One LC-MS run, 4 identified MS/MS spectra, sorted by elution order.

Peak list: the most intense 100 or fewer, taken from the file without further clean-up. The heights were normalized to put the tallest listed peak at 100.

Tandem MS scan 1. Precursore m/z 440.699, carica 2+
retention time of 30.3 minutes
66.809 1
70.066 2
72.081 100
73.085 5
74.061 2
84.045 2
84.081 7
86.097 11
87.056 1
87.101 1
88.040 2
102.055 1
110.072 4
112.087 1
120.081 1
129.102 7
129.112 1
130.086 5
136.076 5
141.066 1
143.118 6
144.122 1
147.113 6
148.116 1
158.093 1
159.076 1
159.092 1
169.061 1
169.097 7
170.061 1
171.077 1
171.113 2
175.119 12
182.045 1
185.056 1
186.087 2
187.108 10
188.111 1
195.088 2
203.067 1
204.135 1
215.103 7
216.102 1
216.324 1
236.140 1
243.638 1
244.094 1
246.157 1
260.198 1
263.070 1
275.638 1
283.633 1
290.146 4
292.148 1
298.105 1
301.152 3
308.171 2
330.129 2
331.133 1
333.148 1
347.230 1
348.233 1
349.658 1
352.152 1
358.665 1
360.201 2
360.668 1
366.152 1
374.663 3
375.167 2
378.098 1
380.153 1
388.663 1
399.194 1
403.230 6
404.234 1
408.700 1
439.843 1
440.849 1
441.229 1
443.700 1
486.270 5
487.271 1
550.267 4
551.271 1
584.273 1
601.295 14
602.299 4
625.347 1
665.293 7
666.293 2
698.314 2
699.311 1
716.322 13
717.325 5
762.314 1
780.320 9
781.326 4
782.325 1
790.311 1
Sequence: VDDM[Oxidation]LDR as its M+1 isotope - 99%
Modifications: oxidation on M4
Order taken from the database: none
Ion assignments: 72.08 imm(V); 73.09 imm(V) M+1; 86.10 imm(L/I); 87.10 imm(L/I) M+1; 88.04 imm(D); 112.09 imm(R-NH3); 129.11 imm(R); 158.09 y1-NH3; 175.12 y1; 187.11 a2; 188.11 a2 M+1; 215.10 b2; 243.64 y4-CH4SO++; 263.07 int(DM[Oxidation]); 275.64 y4++; 290.15 y2; 301.15 y5-CH4SO++; 330.13 b3; 331.13 b3 M+1; 333.15 y5++; 378.10 int(DDM[Oxidation]); 403.23 y3; 404.23 y3 M+1; 486.27 y4-CH4SO; 487.27 y4-CH4SO M+1; 550.27 y4; 551.27 y4 M+1; 601.30 y5-CH4SO; 602.30 y5-CH4SO M+1; 665.29 y5; 666.29 y5 M+1; 716.32 y6-CH4SO; 717.33 y6-CH4SO M+1; 762.31 y6-H2O; 780.32 y6; 781.33 y6 M+1; 782.33 y6 M+2

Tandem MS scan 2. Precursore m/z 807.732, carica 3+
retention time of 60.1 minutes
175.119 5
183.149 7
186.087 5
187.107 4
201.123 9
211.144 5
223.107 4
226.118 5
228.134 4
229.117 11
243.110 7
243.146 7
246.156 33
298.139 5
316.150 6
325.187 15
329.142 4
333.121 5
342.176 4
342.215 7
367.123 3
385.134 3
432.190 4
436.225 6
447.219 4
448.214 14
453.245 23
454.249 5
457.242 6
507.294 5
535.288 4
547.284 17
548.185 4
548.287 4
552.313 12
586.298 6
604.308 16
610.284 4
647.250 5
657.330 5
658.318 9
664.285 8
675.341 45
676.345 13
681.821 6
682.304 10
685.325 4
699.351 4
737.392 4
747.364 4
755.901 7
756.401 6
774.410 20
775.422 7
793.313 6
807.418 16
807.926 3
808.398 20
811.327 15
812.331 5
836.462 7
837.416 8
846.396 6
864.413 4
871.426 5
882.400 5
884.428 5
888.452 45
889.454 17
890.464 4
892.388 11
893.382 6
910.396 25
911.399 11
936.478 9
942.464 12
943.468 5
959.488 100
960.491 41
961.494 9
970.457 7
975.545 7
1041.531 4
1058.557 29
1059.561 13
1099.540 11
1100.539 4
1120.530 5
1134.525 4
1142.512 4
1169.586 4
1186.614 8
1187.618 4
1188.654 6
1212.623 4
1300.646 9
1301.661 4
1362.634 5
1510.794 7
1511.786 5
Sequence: VESYGQM[Oxidation]VPLNQVANVQVSDAR as its M+1 isotope - 99%
Modifications: oxidation on M7
Order taken from the database: V1-E2, Y4-M7, P9-L10, S19-D20
Ion assignments: 175.12 y1; 183.15 int(PL-CO); 186.09 int(GQ); 187.11 int(VS); 201.12 a2; 211.14 int(PL); 228.13 int(LN); 229.12 b2; 243.11 int(NQ); 246.16 y2; 298.14 b3-H2O; 316.15 b3; 325.19 int(PLN); 333.12 int(GQM[Oxidation]); 342.18 int(NQV); 432.19 int(GQM[Oxidation]V); 448.21 y4; 453.25 int(PLNQ); 454.25 int(PLNQ) M+1; 547.28 y5; 548.29 y5 M+1; 552.31 int(PLNQV); 657.33 y6-H2O; 658.32 y6-NH3; 675.34 y6; 676.35 y6 M+1; 755.90 y14++; 756.40 y14++ M+1; 774.41 y7; 793.31 b7-H2O; 811.33 b7; 812.33 b7 M+1; 846.40 b8-CH4SO; 871.43 y8-NH3; 882.40 a8; 888.45 y8; 889.45 y8 M+1; 890.46 y8 M+2; 892.39 b8-H2O; 910.40 b8; 911.40 b8 M+1; 942.46 y9-NH3; 943.47 y9-NH3 M+1; 959.49 y9; 960.49 y9 M+1; 961.49 y9 M+2; 1041.53 y10-NH3; 1058.56 y10; 1059.56 y10 M+1; 1120.53 b10; 1169.59 y11-NH3; 1186.61 y11; 1187.62 y11 M+1; 1362.63 b12; 1510.79 y14; 1511.79 y14 M+1

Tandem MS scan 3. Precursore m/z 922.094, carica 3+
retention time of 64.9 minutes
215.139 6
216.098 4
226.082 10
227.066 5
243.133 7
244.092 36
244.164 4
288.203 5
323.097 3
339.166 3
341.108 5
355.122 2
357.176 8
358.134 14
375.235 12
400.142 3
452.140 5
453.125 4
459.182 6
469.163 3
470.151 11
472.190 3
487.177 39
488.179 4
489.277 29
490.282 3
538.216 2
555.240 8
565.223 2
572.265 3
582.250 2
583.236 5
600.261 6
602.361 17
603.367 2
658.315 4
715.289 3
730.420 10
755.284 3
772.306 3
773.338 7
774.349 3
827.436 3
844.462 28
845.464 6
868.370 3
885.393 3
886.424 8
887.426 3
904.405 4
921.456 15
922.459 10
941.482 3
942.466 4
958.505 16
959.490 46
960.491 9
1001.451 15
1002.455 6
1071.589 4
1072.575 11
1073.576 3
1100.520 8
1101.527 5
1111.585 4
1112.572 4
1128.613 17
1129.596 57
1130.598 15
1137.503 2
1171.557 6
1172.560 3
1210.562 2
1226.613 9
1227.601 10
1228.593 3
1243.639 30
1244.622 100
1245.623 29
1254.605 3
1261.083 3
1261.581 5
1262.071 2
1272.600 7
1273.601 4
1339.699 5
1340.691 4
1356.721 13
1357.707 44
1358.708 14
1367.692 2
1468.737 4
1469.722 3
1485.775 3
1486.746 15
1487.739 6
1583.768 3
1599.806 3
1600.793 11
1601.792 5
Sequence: IETFDSGSTHAMTLTAVDLDENGNPK as its M+1 isotope - 90%
Modifications: none
Order taken from the database: I1-E2, F4-M12, T13-L14, E21-N24, P25-K26
Ion assignments: 215.14 a2; 243.13 b2; 244.16 y2; 658.32 y6; 773.34 y7; 886.42 y8; 887.43 y8 M+1; 1001.45 y9; 1002.46 y9 M+1; 1100.52 y10; 1101.53 y10 M+1; 1171.56 y11; 1172.56 y11 M+1; 1210.56 y23++; 1254.61 y12-H2O; 1261.08 y24++; 1261.58 y24++ M+1; 1272.60 y12; 1273.60 y12 M+1; 1367.69 y13-H2O; 1468.74 y14-H2O; 1469.72 y14-NH3; 1486.75 y14; 1487.74 y14 M+1

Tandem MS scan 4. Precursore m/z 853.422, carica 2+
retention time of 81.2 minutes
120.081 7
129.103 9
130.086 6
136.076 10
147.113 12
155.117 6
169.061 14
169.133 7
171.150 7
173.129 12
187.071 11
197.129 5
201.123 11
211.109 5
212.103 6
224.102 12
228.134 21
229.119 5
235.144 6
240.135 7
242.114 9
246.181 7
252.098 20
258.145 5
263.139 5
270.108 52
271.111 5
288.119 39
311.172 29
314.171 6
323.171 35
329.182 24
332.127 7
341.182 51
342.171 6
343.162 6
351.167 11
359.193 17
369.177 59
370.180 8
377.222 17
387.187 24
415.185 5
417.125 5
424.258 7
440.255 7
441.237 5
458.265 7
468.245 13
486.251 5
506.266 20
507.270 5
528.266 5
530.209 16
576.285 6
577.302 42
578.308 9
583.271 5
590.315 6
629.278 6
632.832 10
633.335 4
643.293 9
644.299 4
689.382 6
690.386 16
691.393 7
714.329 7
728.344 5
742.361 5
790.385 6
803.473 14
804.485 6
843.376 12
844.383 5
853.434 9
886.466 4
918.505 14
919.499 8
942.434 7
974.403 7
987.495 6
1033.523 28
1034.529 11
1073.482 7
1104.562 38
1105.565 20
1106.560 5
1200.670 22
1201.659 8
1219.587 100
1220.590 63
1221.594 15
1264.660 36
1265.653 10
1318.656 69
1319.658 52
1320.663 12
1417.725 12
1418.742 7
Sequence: EGTVVDADDLIAEMVK as its M+1 isotope - 99%
Modifications: none
Order taken from the database: E1-G2
Ion assignments: 129.10 y1-H2O; 130.09 y1-NH3; 147.11 y1; 169.06 b2-H2O; 173.13 int(TV-CO); 187.07 b2; 201.12 int(TV); 229.12 int(DL); 240.14 int(GTV-H2O); 246.18 y2; 258.15 int(GTV); 270.11 b3-H2O; 271.11 b3-H2O M+1; 288.12 b3; 314.17 int(VVD); 332.13 int(AEM); 359.19 a4; 369.18 b4-H2O; 370.18 b4-H2O M+1; 377.22 y3; 387.19 b4; 415.19 int(ADDL); 417.13 int(DADD); 468.25 b5-H2O; 506.27 y4; 507.27 y4 M+1; 577.30 y5; 578.31 y5 M+1; 583.27 b6-H2O; 690.39 y6; 691.39 y6 M+1; 803.47 y7; 918.51 y8; 1033.52 y9; 1034.53 y9 M+1; 1104.56 y10; 1105.57 y10 M+1; 1106.56 y10 M+2; 1219.59 y11; 1220.59 y11 M+1; 1221.59 y11 M+2; 1318.66 y12; 1319.66 y12 M+1; 1320.66 y12 M+2; 1417.73 y13

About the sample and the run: The origin of the sample is Segatella baroniae B14. Conditions of this sample: strain: B14; material: cells; medium: M2-B. Digest: trypsin. The instrument in this experiment was Q Exactive HF; ions were fragmented by HCD.